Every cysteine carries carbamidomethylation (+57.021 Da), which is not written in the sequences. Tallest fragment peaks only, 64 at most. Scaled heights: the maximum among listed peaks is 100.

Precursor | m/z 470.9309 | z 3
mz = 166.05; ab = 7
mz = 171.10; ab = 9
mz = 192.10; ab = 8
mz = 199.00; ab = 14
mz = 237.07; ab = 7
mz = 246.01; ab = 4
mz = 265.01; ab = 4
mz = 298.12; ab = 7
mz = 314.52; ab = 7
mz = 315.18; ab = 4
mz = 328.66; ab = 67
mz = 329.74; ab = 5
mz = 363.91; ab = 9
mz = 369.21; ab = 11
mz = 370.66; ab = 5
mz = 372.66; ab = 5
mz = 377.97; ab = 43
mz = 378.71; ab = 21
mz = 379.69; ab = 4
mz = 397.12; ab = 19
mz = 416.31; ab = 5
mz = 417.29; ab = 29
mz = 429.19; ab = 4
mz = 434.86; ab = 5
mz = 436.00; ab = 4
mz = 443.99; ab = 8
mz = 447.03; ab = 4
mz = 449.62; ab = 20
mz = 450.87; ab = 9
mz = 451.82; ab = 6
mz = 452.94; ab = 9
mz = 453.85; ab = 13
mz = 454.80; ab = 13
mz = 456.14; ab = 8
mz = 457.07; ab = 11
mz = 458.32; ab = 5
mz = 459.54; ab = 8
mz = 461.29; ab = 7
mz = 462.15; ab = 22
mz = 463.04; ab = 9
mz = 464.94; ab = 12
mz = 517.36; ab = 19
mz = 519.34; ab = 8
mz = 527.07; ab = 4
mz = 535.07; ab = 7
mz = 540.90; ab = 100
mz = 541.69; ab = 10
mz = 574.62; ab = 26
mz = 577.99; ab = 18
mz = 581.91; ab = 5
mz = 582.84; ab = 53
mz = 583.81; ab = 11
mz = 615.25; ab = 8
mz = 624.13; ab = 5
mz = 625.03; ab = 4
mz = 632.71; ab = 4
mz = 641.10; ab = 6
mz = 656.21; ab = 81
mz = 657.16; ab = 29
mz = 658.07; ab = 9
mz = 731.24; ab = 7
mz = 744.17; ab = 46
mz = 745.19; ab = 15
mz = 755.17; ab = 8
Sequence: VM[Oxidation]SNAHVPVTIVK - 75%
Observed mass: 1409.771 Da
Annotated peaks: 328.66 (b6++ or y6++); 369.21 (b7-H2O++ or y7-H2O++); 377.97 (b7++ or y7++); 447.03 (y8++); 464.94 (precursor-H2O+++); 519.34 (b5); 582.84 (y11++); 656.21 (b6 or y12++)

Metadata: Digestion was done with trypsin. The experiment used CID for fragmentation. Low-resolution MS/MS; allow 0.5 m/z on fragment masses.